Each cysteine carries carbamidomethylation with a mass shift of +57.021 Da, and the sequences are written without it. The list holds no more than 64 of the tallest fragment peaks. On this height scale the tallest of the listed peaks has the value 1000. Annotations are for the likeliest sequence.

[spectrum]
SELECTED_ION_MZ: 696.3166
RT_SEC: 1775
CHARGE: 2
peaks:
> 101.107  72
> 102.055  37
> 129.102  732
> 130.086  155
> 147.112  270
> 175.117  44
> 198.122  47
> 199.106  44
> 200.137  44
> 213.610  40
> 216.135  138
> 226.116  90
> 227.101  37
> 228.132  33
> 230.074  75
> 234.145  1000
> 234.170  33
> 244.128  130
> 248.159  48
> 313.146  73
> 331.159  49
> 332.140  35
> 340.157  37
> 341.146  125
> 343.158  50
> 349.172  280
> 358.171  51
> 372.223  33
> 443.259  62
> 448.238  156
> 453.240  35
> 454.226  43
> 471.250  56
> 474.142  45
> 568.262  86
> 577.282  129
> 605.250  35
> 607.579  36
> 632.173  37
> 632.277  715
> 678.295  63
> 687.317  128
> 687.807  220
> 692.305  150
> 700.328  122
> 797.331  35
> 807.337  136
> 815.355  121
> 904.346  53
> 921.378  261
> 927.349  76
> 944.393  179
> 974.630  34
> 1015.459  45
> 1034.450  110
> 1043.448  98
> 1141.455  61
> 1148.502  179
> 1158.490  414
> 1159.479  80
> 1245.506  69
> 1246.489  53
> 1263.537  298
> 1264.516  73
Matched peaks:
* 147.11 = y1
* 234.15 = y2
* 349.17 = y3
* 448.24 = y4
* 577.28 = y5
* 692.31 = y6
* 807.34 = y7
* 921.38 = y8
* 1034.45 = y9
* 1148.50 = y10
* 1263.54 = y11
* 632.28 = y11++
* 244.13 = b2
* 358.17 = b3
* 471.25 = b4
* 700.33 = b6
* 815.36 = b7
* 944.39 = b8
* 1043.45 = b9
* 1158.49 = b10
* 1245.51 = b11
* 129.10 = y1-H2O
* 130.09 = y1-NH3
* 331.16 = y3-H2O
* 332.14 = y3-NH3
* 904.35 = y8-NH3
* 1246.49 = y11-NH3
* 226.12 = b2-H2O
* 227.10 = b2-NH3
* 340.16 = b3-H2O
* 341.15 = b3-NH3
* 453.24 = b4-H2O
* 454.23 = b4-NH3
* 568.26 = b5-NH3
* 797.33 = b7-H2O
* 1141.46 = b10-NH3
* 101.11 = a1
* 216.14 = a2
* 443.26 = a4
* 1015.46 = a9
* 687.32 = precursor-H2O++
* 687.81 = precursor-NH3++
* 200.14 = internal NL-CO
* 228.13 = internal NL
* 230.07 = internal DN
* 343.16 = internal DNL
* 474.14 = internal NDDE
* 102.06 = E immonium
Putative IDs:
- KDNLNDDEVDSK (prob. 0.99)
Modified residues: none
Elemental formula: C55H90N16O26
Precursor mass error: -1.8 ppm
Intensity explained: 90%
Backbone bonds with an ion: 11 of 11
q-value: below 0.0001
Protein: Tyrosine-protein kinase Lyn (Lyn, P25911)
Location: 9-20
Order taken from the database: none

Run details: Source species: Mus musculus. Sample details: genotype: wild type; material: spleen; extract: integral membrane fraction (carbonate-extracted); time: adult. enzyme=trypsin.